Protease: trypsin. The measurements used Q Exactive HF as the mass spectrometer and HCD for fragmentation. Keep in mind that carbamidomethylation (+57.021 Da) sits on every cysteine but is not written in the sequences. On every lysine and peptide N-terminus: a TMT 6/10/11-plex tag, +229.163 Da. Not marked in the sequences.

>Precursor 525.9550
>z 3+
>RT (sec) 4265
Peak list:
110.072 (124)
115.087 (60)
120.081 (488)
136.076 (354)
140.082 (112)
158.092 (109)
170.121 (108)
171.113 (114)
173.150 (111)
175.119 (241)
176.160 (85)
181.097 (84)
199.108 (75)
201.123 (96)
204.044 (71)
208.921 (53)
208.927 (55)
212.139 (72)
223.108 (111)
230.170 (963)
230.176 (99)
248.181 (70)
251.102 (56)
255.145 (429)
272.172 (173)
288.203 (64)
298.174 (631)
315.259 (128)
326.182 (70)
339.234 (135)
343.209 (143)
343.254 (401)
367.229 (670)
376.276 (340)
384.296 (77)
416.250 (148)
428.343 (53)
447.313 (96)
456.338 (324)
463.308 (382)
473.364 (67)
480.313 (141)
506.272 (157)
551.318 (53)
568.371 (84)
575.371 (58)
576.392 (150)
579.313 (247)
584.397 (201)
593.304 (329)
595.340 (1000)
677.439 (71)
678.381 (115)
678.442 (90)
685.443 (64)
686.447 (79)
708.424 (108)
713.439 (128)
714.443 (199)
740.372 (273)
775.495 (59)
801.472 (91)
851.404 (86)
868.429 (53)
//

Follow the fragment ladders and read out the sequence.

The precursor's neutral mass is 1574.843 Da, given m/z 525.9550 and charge 3+.

y series, read from the C-terminus, beginning at water plus a proton (19.018):
y1 175.119: +156.101 = R
y2 272.172: +97.053 = P
y3 343.209: +71.037 = A
y4 506.272: +163.063 = Y
y5 593.304: +87.032 = S
y6 740.372: +147.068 = F
y7 868.429: +128.057 = Q
MH+ - last y ion: 707.42 = residues left unassigned

Reading from the N-terminal end, the b series starts at a proton (1.007):
b1 367.229: +366.222 = H with the terminal +229.16
b2 480.313: +113.084 = L/I
b3 595.340: +115.027 = D
b4 708.424: +113.084 = L/I

Sequence matched: HIDLQFSYAPR (theoretical mass 1574.841 Da). Note that the steps do not separate L from I.

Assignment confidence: 0.99
Fragment annotation: Imm-H (110.072), Imm-F (120.081), Imm-Y (136.076), y1-17 (158.092), y1 (175.119), SY-28 internal (223.108), tag ion (230.170), SY internal (251.102), y2-17 (255.145), y2 (272.172), b3^2+ (298.174), y3-17 (326.182), a1 (339.234), y3 (343.209), b1 (367.229), b2 (480.313), y4 (506.272), y5 (593.304), b3 (595.340), b4 (708.424), y6 (740.372), y7-17 (851.404), y7 (868.429)